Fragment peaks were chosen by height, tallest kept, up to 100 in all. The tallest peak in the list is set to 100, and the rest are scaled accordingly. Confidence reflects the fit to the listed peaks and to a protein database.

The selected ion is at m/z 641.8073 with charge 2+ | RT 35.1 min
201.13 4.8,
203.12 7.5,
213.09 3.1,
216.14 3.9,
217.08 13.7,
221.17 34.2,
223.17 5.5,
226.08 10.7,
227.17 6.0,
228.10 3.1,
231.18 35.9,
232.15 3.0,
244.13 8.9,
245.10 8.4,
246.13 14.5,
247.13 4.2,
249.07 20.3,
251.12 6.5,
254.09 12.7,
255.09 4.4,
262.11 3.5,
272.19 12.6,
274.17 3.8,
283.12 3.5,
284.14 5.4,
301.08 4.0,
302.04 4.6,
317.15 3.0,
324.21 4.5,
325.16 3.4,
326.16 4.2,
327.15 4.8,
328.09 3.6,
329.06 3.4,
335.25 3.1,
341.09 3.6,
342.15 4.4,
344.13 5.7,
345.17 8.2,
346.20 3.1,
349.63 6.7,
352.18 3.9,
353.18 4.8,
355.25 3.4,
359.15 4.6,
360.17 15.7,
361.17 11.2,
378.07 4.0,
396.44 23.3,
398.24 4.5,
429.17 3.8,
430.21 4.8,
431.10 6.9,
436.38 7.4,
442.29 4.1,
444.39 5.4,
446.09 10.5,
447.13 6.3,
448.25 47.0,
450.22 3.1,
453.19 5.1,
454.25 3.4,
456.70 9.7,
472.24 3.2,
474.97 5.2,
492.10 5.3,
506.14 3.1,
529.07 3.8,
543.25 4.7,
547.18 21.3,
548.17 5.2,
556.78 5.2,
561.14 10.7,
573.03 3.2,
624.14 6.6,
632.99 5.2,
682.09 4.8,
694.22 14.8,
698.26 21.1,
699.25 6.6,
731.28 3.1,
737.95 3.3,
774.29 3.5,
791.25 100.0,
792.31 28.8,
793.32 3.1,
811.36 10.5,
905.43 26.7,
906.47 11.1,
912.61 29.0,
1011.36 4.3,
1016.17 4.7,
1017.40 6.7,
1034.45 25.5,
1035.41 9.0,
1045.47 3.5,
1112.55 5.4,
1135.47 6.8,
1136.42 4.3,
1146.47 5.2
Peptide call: FTENPFVSGER - 99%
Error: +0.8 ppm
From protein: Plipastatin synthase subunit A (ppsA, P39845)
Neutral mass: 1281.600 Da
Order taken from the database: G9-R11
Ions assigned:
* 791.25 = y7
* 448.25 = y4
* 231.18 = b2-H2O
* 221.17 = a2
* 792.31 = y7 iso1
* 905.43 = y8
* 1034.45 = y9
* 396.44 = y7 2+
* 547.18 = y5
* 249.07 = b2
* 360.17 = b3-H2O
* 694.22 = y6
* 361.17 = y3
* 906.47 = y8 iso1
* 1035.41 = y9 iso1
* 431.10 = y4-NH3
* 1135.47 = y10
* 1017.40 = y9-NH3
* 344.13 = y3-NH3
* 492.10 = b4
* 548.17 = y5 iso1
* 430.21 = y4-H2O
* 1136.42 = y10 iso1
* 378.07 = b3
* 774.29 = y7-NH3

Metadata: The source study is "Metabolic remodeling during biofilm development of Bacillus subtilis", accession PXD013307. The sample under study is from Bacillus subtilis subsp. subtilis NCIB 3610 = ATCC 6051 = DSM 10. Sample details: strain: NCIB 3610; material: pellicle biofilm cells; time: 32 h. The protease used was trypsin. Fragmentation technique: HCD. MS2 resolution: low (0.5 m/z tolerance).